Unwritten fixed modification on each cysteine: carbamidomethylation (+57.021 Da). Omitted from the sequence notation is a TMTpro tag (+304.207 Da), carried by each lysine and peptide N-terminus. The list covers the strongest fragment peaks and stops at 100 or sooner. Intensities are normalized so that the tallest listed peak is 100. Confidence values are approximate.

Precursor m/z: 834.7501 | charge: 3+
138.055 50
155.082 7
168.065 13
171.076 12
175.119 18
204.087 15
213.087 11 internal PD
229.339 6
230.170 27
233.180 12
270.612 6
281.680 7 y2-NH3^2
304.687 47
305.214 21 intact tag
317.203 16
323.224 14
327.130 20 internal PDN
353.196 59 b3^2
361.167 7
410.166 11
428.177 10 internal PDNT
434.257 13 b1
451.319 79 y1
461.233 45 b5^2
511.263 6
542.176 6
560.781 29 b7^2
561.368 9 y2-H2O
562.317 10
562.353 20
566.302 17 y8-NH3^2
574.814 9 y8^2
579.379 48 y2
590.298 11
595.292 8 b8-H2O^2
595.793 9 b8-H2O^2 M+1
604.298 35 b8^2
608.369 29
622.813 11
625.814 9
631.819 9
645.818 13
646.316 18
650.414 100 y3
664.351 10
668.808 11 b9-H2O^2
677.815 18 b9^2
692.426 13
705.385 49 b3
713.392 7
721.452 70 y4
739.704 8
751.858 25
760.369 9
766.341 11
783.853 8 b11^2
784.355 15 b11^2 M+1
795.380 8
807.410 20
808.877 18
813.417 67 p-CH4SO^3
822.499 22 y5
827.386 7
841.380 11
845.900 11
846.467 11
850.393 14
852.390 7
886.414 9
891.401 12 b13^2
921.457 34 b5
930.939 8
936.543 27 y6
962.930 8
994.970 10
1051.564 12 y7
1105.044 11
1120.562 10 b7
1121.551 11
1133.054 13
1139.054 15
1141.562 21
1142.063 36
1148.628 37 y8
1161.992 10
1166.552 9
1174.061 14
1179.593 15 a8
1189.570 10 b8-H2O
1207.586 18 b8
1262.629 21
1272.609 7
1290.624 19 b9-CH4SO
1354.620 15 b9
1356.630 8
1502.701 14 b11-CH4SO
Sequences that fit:
  ERN[+0.9840]TDQASM[+15.9949]PDNTAAQK	0.99
Theoretical neutral mass: 2501.2313 Da; Backbone bonds with an ion: 13 of 16; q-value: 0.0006; Stretches of unproven order: R2-N3, T4-D5, Q6-A7

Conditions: Sample from Homo sapiens. Digestion: trypsin. Instrument used: Orbitrap Exploris 480. Fragmentation used: HCD.